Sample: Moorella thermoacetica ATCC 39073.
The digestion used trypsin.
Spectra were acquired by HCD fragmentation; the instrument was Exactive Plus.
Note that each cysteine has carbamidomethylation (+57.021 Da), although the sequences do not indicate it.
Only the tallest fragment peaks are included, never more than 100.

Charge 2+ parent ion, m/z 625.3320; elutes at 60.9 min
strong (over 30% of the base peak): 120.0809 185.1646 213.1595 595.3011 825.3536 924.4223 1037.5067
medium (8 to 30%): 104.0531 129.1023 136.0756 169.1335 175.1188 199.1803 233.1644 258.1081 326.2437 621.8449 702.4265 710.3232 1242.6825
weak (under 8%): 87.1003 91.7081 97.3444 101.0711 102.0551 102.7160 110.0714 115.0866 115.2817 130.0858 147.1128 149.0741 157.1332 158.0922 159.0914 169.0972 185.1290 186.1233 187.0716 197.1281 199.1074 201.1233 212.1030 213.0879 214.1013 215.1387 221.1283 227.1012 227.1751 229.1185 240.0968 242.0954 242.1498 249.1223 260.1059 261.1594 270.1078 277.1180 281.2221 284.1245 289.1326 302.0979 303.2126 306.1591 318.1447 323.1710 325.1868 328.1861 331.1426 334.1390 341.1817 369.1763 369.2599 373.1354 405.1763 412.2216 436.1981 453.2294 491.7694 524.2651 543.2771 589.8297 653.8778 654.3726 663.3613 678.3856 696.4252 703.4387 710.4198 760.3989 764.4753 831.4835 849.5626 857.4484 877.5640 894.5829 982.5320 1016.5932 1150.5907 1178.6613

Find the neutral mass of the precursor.
The neutral mass is 1248.649 Da, from (m/z − 1.00728) × 2.

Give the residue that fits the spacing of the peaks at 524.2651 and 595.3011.
For a gap of 71.0360, the match is alanine (A), with residue mass 71.0371.

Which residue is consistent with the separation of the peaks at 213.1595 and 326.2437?
That is a gap of 113.0842, so it matches leucine or isoleucine (L/I) (residue mass 113.0841).

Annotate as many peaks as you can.
- y1, 175.1188
- y2, 306.1591
- y3, 453.2294
- y4, 524.2651
- y5, 595.3011
- y6, 710.3232
- y7, 825.3536
- y8, 924.4223
- y9, 1037.5067
- y10, 1150.5907
- b2, 213.1595
- b3, 326.2437
- y1-NH3, 158.0922
- y2-NH3, 289.1326
- y3-NH3, 436.1981
- a2, 185.1646
- int DA, 187.0716
- int LI-CO, 199.1803
- int LI, 227.1751
- int DAA, 258.1081
- int DDA, 302.0979
- int IVD, 328.1861
- int DDAA, 373.1354
- int DAAF, 405.1763
- imm(M), 104.0531
- imm(F), 120.0809

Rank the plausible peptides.
VLIVDDAAFMR [99%]